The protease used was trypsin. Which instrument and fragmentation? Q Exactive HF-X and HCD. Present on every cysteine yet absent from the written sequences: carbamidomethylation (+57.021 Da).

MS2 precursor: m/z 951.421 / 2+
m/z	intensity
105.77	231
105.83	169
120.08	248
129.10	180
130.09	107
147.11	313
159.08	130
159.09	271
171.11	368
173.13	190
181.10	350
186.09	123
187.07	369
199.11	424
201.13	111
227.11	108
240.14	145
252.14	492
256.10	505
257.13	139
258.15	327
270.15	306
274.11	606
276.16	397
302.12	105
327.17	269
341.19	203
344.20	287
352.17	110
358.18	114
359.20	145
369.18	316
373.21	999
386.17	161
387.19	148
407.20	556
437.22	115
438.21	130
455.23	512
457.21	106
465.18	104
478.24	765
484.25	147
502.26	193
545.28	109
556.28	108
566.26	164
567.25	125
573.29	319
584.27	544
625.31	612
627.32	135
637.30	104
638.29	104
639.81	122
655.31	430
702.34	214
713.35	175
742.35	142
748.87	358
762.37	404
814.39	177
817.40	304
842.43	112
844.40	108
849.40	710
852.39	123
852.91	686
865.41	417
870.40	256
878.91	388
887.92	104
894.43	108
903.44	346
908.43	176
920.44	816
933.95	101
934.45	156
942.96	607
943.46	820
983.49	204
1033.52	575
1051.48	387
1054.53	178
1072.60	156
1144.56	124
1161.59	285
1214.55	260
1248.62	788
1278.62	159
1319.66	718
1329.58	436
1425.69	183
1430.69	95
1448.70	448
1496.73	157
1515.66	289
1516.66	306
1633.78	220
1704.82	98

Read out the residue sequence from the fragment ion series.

At charge 2+, a precursor m/z of 951.421 gives a neutral mass of 1900.827 Da.

From the C-terminus, the y series, with water plus one proton (19.018) as its origin:
y1 147.11: +128.09 = K
y2 276.16: +129.05 = E
y3 373.21: +97.05 = P
y4 502.26: +129.05 = E
y5 573.29: +71.03 = A
y6 702.34: +129.05 = E
y7 865.41: +163.07 = Y
y8 1051.48: +186.07 = W
y9 1214.55: +163.07 = Y
y10 1329.58: +115.03 = D
y11 1515.66: +186.08 = W
Last y -> MH+ (whole peptide): 386.17 = a stretch that the mass alone does not identify

b ladder as read from the N-terminus, with a proton (1.007) as the base:
b? 187.07: +186.06 = a gap consistent with W, or A + D, or E + G
b? 274.11: +87.04 = S
b? 387.19: +113.08 = L/I

What the steps support is [186.06 Da]SLWDYWYEAEPEK; they leave the rest open. Each L may be isoleucine.

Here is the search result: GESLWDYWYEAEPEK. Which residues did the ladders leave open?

GE weighs 186.064, for the gap of 186.06.
Peptide mass: 1900.816 Da (calculated).

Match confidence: 0.90
Matched peaks:
m/z 129.10: y1-H2O
m/z 130.09: y1-NH3
m/z 147.11: y1
m/z 159.08: a2
m/z 159.09: imm(W)
m/z 187.07: b2
m/z 256.10: b3-H2O
m/z 258.15: y2-H2O
m/z 274.11: b3
m/z 276.16: y2
m/z 359.20: a4
m/z 369.18: b4-H2O
m/z 373.21: y3
m/z 387.19: b4
m/z 465.18: int WDY
m/z 484.25: y4-H2O
m/z 502.26: y4
m/z 573.29: y5
m/z 702.34: y6
m/z 865.41: y7
m/z 1051.48: y8
m/z 1214.55: y9
m/z 1329.58: y10
m/z 1515.66: y11
m/z 1516.66: y11 iso1